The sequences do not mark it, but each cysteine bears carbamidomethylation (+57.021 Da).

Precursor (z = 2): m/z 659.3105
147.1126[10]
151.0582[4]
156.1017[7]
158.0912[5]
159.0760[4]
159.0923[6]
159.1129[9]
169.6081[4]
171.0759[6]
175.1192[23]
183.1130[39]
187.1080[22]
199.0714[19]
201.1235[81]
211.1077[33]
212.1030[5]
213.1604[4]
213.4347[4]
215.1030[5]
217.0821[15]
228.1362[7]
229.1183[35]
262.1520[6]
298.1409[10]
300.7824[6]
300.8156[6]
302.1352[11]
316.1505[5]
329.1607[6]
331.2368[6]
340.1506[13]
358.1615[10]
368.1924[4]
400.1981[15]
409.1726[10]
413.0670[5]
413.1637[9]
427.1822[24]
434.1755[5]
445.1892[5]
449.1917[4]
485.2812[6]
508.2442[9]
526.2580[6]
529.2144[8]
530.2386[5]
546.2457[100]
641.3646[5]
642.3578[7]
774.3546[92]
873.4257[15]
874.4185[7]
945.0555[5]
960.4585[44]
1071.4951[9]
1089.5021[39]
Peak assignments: y1 175.1192; y3 449.1917; y4 546.2457; y6 774.3546; y7 873.4257; y8 960.4585; y9 1089.5021; b2 229.1183; b3 358.1615; b4 445.1892; y1-NH3 158.0912; y4-NH3 529.2144; y9-H2O 1071.4951; b2-H2O 211.1077; b3-H2O 340.1506; b4-H2O 427.1822; a2 201.1235; internal SV-CO 159.1129; internal SV 187.1080; internal ES-H2O 199.0714; internal PN 212.1030; internal VD 215.1030; internal ES 217.0821; internal VES-H2O 298.1409; internal SVD 302.1352; internal VES 316.1505
Rank 1: EVESVDLPNCR (99%)
Elemental formula: C53H88N16O21S
Error: +2.6 ppm
Matched intensity: 74%
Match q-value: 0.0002
Order not shown by the fragments: E1-V2, D6-L7, N9-C10

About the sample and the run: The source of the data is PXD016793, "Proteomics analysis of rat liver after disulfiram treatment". organism=Rattus norvegicus. Liver homogenized in sodium deoxycholate buffer, reduced/alkylated (TCEP, chloroacetamide), trypsin digested, SDB-RPS StageTip cleanup; nanoLC C18 120 min gradient, Q Exactive HF-X DDA top20 HCD positive mode; MaxQuant LFQ. Sample conditions: strain: Sprague-Dawley; material: liver; treatment: none (standard diet alone); dose: 0 mg/kg body weight; medium: standard diet; time: 12 weeks. Cleavage enzyme: trypsin. Note that fragmentation was by HCD.